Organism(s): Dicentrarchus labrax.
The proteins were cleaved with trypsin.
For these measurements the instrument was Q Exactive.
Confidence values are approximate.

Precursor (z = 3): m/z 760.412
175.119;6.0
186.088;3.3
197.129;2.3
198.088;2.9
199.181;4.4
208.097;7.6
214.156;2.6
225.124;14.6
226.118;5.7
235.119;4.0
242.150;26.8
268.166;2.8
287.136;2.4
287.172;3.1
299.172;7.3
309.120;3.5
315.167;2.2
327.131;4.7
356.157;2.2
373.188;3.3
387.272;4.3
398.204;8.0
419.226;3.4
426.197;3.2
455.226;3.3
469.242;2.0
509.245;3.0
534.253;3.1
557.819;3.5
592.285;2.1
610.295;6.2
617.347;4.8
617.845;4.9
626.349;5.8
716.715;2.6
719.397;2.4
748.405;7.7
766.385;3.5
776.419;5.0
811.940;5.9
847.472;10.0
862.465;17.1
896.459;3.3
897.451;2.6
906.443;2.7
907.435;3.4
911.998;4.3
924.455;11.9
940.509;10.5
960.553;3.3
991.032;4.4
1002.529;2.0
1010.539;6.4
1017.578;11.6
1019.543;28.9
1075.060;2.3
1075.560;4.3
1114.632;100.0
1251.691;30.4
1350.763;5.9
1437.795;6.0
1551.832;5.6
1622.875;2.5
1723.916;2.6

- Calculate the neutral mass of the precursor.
  The value is 2278.214 Da, the product of (m/z − 1.00728) and 3.

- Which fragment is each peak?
  175.119 y1
387.272 y3
748.405 y6
847.472 y7
960.553 y8
1017.578 y9
1114.632 y10
557.819 y10(2+)
1251.691 y11
626.349 y11(2+)
1350.763 y12
1437.795 y13
719.397 y13(2+)
1551.832 y14
776.419 y14(2+)
1622.875 y15
811.940 y15(2+)
1723.916 y16
862.465 y16(2+)
911.998 y17(2+)
940.509 y18(2+)
991.032 y19(2+)
1019.543 y20(2+)
242.150 b2
299.172 b3
617.347 y11-H2O(2+)
1075.060 y21-NH3(2+)
225.124 b2-NH3
214.156 a2
186.088 internal-QG
235.119 internal-HP
268.166 internal-PGI
287.136 internal-QGT
315.167 internal-GTGV
617.845 y11-H2O(2+) M+1
1075.560 y21-NH3(2+) M+1

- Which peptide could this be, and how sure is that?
  LQGTGVTANSVHPGIVMTEVLR
Confidence: 99%
Alternatives: none found

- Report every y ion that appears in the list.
  y1, y3, y6, y7, y8, y9, y10, y11, y12, y13, y14, y15, y16, y17, y18, y19 and y20.